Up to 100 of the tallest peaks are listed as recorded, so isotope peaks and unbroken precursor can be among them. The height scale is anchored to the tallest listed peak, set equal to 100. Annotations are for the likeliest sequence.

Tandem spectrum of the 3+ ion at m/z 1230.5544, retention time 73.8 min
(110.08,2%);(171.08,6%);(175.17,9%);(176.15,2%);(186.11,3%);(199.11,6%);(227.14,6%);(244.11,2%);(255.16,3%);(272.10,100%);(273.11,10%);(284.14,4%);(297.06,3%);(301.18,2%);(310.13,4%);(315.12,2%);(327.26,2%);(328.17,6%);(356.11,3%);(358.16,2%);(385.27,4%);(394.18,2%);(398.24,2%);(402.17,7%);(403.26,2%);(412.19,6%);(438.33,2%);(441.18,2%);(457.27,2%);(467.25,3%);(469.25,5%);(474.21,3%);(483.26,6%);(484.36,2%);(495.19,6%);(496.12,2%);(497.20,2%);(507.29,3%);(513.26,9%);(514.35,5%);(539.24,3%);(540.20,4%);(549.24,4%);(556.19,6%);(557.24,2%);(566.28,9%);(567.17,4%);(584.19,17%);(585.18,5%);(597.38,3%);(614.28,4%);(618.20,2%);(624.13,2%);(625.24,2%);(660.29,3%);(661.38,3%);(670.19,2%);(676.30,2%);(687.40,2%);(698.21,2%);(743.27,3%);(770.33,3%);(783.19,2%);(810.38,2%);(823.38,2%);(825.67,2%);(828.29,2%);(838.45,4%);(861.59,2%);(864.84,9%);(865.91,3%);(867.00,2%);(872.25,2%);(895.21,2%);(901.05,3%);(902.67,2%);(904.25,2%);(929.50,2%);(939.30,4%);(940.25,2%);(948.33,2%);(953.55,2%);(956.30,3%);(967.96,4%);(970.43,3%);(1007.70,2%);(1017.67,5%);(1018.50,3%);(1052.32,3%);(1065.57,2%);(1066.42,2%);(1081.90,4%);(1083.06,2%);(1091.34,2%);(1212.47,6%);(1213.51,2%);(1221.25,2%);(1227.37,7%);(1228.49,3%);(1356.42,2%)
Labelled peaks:
mz,ion
175.17,y1
272.10,y2
743.27,y6
199.11,b2
328.17,b3
385.27,b4
513.26,b5
584.19,b6
810.38,b8
939.30,b9
967.96,b17++
1017.67,b18++
310.13,b3-H2O
495.19,b5-H2O
566.28,b6-H2O
171.08,a2
110.08,imm(H)
585.18,b6 13C
940.25,b9 13C
Peptide call: TPEGQAPEEIIMDQHEEVEAVEPNDSAEQVDPR at M+1 [fairly high, 85%]
Mods: none; Calculated mass: 3687.6482 Da; Share of listed intensity explained: 45%; Observed mass: 3688.641 Da (M+1 peak)

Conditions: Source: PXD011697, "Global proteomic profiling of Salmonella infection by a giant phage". Origin (species): Salmonella phage SPN3US. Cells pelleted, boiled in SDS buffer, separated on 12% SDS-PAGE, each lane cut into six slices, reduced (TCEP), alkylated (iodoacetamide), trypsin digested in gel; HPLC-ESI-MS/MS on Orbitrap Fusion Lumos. Sample details: material: cells; medium: M9CA medium with glucose. Digested with trypsin. For these measurements the instrument was Orbitrap Fusion Lumos. Expect fragment mass errors of up to 0.5 m/z.